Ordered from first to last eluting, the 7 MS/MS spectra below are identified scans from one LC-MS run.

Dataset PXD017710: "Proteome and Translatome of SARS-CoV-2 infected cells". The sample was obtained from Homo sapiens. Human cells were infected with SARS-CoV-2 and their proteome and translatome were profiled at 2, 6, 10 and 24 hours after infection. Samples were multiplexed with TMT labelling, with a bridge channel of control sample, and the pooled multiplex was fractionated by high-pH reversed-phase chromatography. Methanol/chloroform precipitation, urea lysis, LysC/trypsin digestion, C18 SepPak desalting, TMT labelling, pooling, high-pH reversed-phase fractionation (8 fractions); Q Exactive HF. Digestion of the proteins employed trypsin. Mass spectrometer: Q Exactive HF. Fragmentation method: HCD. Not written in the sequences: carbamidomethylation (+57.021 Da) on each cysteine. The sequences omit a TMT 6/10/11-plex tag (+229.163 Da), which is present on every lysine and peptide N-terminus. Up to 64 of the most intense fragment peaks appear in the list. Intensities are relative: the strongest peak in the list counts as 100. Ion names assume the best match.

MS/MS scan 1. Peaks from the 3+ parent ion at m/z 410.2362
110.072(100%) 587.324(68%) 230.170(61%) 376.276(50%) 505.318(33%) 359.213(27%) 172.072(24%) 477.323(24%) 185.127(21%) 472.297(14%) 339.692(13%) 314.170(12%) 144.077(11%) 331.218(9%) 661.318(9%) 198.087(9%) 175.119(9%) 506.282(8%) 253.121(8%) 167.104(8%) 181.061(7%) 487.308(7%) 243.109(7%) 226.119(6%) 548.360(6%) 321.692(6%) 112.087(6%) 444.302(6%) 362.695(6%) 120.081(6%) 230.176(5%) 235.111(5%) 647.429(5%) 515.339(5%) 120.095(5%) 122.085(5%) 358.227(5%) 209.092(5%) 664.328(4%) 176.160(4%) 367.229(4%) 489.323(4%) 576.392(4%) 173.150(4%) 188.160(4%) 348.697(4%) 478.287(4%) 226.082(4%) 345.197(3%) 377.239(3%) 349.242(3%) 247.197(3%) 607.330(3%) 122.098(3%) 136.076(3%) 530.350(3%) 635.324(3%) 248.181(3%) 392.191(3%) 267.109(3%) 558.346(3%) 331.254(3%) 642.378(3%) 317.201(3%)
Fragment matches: 376.28 [y1 +K], 505.32 [y2 +E], 345.20 [b1 +D], 487.31 [y2-H2O], 317.20 [a1], 230.17 [intact tag]
Possible sequences: {"DNAPPEK": "high, 85%"}
Matched intensity: 22%
Residues whose order the peaks leave open: N2-P5

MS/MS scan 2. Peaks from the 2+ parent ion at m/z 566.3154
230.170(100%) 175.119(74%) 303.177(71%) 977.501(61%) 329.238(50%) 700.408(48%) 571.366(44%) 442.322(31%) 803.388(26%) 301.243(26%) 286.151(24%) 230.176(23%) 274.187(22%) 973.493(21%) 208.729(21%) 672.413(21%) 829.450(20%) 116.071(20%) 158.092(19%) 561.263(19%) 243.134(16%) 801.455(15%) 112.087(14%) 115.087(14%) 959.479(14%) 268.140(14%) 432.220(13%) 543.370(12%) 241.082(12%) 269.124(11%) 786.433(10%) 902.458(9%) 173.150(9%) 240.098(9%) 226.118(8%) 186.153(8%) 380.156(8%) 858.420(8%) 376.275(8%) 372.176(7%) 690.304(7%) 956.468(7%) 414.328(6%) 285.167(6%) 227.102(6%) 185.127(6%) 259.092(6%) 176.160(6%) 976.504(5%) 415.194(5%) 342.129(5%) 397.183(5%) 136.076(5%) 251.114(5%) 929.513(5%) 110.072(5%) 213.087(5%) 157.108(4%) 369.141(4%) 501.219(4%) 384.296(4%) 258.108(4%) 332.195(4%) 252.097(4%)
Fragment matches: 175.12 [y1 +R], 303.18 [y2 +Q], 432.22 [y3 +E], 561.26 [y4 +E], 690.30 [y5 +E], 803.39 [y6 +I], 329.24 [b1 +V], 442.32 [b2 +I], 571.37 [b3 +E], 700.41 [b4 +E], 829.45 [b5 +E], 157.11 [y1-H2O], 158.09 [y1-NH3], 285.17 [y2-H2O], 286.15 [y2-NH3], 415.19 [y3-NH3], 301.24 [a1], 414.33 [a2], 543.37 [a3], 672.41 [a4], 801.46 [a5], 240.10 [EQ-H2O internal], 241.08 [EE-H2O internal], 243.13 [IE internal], 258.11 [EQ internal], 259.09 [EE internal], 372.18 [IEE internal], 501.22 [IEEE internal], 112.09 [imm(R-NH3)], 230.17 [intact tag]
Possible sequences: {"VIEEEQR": "very high, 99%"}
Matched intensity: 66%
Residues whose order the peaks leave open: none

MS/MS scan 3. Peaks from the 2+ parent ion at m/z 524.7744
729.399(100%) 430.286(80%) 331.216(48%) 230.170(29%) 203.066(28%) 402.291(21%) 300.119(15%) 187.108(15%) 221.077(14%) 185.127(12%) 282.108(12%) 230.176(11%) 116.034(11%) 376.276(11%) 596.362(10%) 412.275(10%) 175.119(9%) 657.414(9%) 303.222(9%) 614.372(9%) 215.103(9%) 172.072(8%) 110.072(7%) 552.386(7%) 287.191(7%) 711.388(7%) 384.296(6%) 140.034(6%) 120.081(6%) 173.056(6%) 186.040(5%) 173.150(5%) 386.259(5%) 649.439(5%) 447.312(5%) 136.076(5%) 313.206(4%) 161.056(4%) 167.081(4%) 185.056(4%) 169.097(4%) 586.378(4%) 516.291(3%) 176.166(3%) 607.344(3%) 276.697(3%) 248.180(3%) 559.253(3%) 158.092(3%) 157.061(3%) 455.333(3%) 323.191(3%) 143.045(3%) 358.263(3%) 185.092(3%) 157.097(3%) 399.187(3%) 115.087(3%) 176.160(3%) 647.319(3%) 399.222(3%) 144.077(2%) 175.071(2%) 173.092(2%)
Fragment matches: 221.08 [y2 +DS], 331.22 [b1 +T], 430.29 [b2 +V], 614.37 [b4 +PS], 729.40 [b5 +D], 203.07 [y2-H2O], 412.28 [b2-H2O], 596.36 [b4-H2O], 711.39 [b5-H2O], 303.22 [a1], 402.29 [a2], 586.38 [a4], 157.10 [PS-CO internal], 167.08 [PS-H2O internal], 185.09 [PS internal], 187.11 [DV-CO internal], 215.10 [DV internal], 282.11 [PSD-H2O internal], 300.12 [PSD internal], 399.19 [VPSD internal], 230.17 [intact tag]
Possible sequences: {"TVPSDVDS": "high, 90%"}
Matched intensity: 66%
Residues whose order the peaks leave open: P3-S4, D7-S8

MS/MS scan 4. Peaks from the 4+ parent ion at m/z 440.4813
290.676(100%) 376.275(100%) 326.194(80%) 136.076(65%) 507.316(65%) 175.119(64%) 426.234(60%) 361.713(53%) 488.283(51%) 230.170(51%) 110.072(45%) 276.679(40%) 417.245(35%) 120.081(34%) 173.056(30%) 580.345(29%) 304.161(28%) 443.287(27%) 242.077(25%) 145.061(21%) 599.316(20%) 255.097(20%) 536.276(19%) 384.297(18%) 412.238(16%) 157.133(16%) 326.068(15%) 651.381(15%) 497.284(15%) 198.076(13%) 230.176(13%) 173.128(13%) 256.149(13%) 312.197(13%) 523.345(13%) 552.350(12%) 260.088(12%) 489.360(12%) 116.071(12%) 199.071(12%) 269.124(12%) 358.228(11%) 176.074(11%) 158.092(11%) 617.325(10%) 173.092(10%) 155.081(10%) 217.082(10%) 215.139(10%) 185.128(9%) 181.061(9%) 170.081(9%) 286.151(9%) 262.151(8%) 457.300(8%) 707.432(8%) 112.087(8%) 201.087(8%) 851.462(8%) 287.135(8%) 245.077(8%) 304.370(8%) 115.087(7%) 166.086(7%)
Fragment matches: 175.12 [y1 +R], 304.16 [y2 +E], 417.25 [y3 +L], 488.28 [y4 +A], 617.33 [y5 +E], 443.29 [b3 +VGG], 580.35 [b4 +H], 290.68 [b4^2], 651.38 [b5 +A], 326.19 [b5^2], 361.71 [b6^2 +A], 851.46 [b7 +E], 426.23 [b7^2], 536.28 [b9^2 +YG], 158.09 [y1-NH3], 286.15 [y2-H2O], 287.14 [y2-NH3], 599.32 [y5-H2O], 552.35 [a4], 157.13 [AL-CO internal], 173.09 [AE-CO internal], 185.13 [AL internal], 201.09 [AE internal], 110.07 [imm(H)], 112.09 [imm(R-NH3)], 136.08 [imm(Y)], 230.17 [intact tag]
Possible sequences: {"VGGHAAEYGAEALER": "very high, 99%"}
Matched intensity: 56%
Residues whose order the peaks leave open: V1-G3, Y8-G9

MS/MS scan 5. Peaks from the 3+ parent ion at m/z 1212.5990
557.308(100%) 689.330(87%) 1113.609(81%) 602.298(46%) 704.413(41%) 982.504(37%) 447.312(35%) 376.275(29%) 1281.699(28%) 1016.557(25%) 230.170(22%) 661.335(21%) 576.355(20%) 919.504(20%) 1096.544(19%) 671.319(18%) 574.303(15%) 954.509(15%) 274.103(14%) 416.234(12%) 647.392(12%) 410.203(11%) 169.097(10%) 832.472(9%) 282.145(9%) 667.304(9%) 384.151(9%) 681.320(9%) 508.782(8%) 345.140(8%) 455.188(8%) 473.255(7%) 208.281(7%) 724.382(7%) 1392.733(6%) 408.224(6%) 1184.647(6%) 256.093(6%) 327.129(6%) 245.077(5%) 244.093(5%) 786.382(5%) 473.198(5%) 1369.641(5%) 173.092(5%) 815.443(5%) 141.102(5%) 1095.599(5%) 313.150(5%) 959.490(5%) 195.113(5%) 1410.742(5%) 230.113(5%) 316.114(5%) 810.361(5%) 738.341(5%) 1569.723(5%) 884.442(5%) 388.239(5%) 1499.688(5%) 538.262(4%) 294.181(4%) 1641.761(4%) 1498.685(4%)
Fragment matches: 376.28 [y1 +K], 447.31 [y2 +A], 576.36 [y3 +E], 647.39 [y4 +A], 704.41 [y5 +G], 832.47 [y6 +Q], 919.50 [y7 +S], 1016.56 [y8 +P], 508.78 [y8^2], 1113.61 [y9 +P], 557.31 [y9^2], 1184.65 [y10 +A], 1281.70 [y11 +P], 1410.74 [y12 +E], 416.23 [b2 +GE], 473.26 [b3 +G], 602.30 [b4 +E], 689.33 [b5 +S], 786.38 [b6 +P], 982.50 [b8 +PV], 1096.54 [b9 +N], 1369.64 [b12 +GTD], 1498.69 [b13 +E], 1569.72 [b14 +A], 815.44 [y6-NH3], 408.22 [y6-NH3^2], 1095.60 [y9-H2O], 1392.73 [y12-H2O], 671.32 [b5-H2O], 388.24 [a2], 574.30 [a4], 661.34 [a5], 954.51 [a8], 141.10 [PA-CO internal], 169.10 [PA internal], 173.09 [AT internal], 195.11 [PP internal], 230.11 [GAT internal], 244.09 [GDA internal], 245.08 [DE internal], 256.09 [GES-H2O internal], 274.10 [GES internal], 282.15 [SPP internal], 294.18 [PPV internal], 313.15 [PSQ internal], 316.11 [EGE internal], 345.14 [ATGD internal], 410.20 [PPSQ internal], 538.26 [PPSQGA internal], 230.17 [intact tag], 1499.69 [b13 M+1]
Possible sequences: {"GEGESPPVNGTDEAAGATGDAIEPAPPSQGAEAK": "very high, 99%"}
Matched intensity: 92%
Residues whose order the peaks leave open: G1-E2, P7-V8, G10-D12, A15-I22

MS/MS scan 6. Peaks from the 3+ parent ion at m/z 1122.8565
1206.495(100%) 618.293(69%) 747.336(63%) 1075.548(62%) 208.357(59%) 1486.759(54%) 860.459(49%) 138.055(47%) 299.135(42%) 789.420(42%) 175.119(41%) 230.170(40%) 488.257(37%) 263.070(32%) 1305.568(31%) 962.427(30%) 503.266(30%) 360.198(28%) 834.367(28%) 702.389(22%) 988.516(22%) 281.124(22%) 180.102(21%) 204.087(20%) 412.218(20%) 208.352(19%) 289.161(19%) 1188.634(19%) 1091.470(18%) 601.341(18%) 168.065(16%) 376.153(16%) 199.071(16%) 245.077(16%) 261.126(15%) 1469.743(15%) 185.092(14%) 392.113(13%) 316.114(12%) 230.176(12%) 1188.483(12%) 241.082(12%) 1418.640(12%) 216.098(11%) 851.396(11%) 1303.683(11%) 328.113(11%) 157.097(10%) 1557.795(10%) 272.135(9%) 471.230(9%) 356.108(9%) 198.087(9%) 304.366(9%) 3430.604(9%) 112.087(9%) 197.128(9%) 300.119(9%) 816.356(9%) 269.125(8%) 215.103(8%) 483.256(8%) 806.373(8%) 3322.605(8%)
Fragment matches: 175.12 [y1 +R], 289.16 [y2 +N], 360.20 [y3 +A], 488.26 [y4 +Q], 601.34 [y5 +L], 702.39 [y6 +T], 789.42 [y7 +S], 860.46 [y8 +A], 988.52 [y9 +Q], 1075.55 [y10 +S], 1188.63 [y11 +L], 1486.76 [y14 +PSN], 1557.80 [y15 +A], 503.27 [b3 +SGE], 618.29 [b4 +D], 747.34 [b5 +E], 834.37 [b6 +S], 962.43 [b7 +Q], 1091.47 [b8 +E], 1206.50 [b9 +D], 1305.57 [b10 +V], 1418.64 [b11 +L], 272.14 [y2-NH3], 471.23 [y4-NH3], 1469.74 [y14-NH3], 816.36 [b6-H2O], 1188.48 [b9-H2O], 806.37 [a6], 157.10 [PS-CO internal], 185.09 [PS internal], 198.09 [SQ-H2O internal], 215.10 [DV internal], 216.10 [SQ internal], 245.08 [ED internal], 261.13 [LM(+15.99) internal], 263.07 [M(+15.99)D internal], 281.12 [PSN-H2O internal], 299.14 [PSN internal], 316.11 [DEA internal], 376.15 [LM(+15.99)D internal], 392.11 [M(+15.99)DE internal], 412.22 [PSNL internal], 112.09 [imm(R-NH3)], 230.17 [intact tag]
Possible sequences: {"SGEDESQEDVLM(+15.99)DEAPSNLSQASTLQANR": "very high, 99%"}
Matched intensity: 78%
Residues whose order the peaks leave open: S1-E3, M12-E14, P16-N18

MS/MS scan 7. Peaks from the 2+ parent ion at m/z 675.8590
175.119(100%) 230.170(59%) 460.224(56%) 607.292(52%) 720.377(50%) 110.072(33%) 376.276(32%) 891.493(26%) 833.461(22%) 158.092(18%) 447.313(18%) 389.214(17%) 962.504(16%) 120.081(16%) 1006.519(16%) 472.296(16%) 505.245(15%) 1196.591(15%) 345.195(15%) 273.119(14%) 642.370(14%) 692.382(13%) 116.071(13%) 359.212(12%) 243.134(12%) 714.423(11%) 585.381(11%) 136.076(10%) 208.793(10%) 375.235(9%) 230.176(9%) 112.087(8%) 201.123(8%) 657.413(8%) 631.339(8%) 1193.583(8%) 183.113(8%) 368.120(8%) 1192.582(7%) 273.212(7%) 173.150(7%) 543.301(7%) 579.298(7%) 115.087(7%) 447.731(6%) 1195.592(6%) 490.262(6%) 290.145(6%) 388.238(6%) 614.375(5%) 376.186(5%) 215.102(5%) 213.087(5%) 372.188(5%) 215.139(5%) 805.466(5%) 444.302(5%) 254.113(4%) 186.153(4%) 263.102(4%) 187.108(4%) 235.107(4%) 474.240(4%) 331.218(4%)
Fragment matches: 175.12 [y1 +R], 290.15 [y2 +D], 389.21 [y3 +V], 631.34 [y5 +LE], 891.49 [y7 +FI], 1006.52 [y8 +D], 345.20 [b1 +D], 460.22 [b2 +D], 607.29 [b3 +F], 720.38 [b4 +I], 833.46 [b5 +L], 962.50 [b6 +E], 158.09 [y1-NH3], 273.12 [y2-NH3], 372.19 [y3-NH3], 579.30 [a3], 692.38 [a4], 805.47 [a5], 187.11 [VD-CO internal], 215.10 [VD internal], 215.14 [LE-CO internal], 235.11 [DF-CO internal], 243.13 [LE internal], 263.10 [DF internal], 376.19 [DFI internal], 112.09 [imm(R-NH3)], 120.08 [imm(F)], 230.17 [intact tag]
Possible sequences: {"DDFILEVDR": "very high, 99%"}
Matched intensity: 62%
Residues whose order the peaks leave open: none